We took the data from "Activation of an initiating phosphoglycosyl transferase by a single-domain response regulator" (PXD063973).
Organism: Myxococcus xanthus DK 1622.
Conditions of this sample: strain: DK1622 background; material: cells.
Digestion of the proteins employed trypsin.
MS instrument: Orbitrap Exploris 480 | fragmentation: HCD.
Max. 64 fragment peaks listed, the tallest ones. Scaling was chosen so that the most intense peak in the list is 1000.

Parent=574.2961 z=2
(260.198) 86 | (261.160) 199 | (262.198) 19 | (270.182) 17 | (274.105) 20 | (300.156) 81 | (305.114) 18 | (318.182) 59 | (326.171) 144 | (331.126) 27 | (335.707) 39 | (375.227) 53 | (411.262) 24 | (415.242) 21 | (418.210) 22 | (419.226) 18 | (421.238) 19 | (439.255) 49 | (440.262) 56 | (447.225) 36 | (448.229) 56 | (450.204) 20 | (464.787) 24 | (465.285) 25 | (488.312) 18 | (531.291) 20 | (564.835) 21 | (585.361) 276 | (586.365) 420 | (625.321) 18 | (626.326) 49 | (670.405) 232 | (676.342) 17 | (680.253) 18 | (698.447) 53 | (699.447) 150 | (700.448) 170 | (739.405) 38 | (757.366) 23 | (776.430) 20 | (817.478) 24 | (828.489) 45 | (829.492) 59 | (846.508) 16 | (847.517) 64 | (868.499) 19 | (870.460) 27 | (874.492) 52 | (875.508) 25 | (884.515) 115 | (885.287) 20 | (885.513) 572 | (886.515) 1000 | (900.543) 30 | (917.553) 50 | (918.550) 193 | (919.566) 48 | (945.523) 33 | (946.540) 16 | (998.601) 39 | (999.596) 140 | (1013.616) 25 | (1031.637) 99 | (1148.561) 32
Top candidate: SDAGFPWVLR 90%
Mods: none | Elemental formula: C54H78N14O14 | Share of listed intensity explained: 8% | Backbone bonds with an ion: 4 of 9 | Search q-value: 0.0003 | Species: Myxococcus xanthus | Neutral mass: 1146.578 Da
Peak annotations: 670.405 is y5, 874.492 is y7, 335.707 is y5++, 945.523 is y8, 331.126 is b4, 817.478 is y6, 274.105 is b3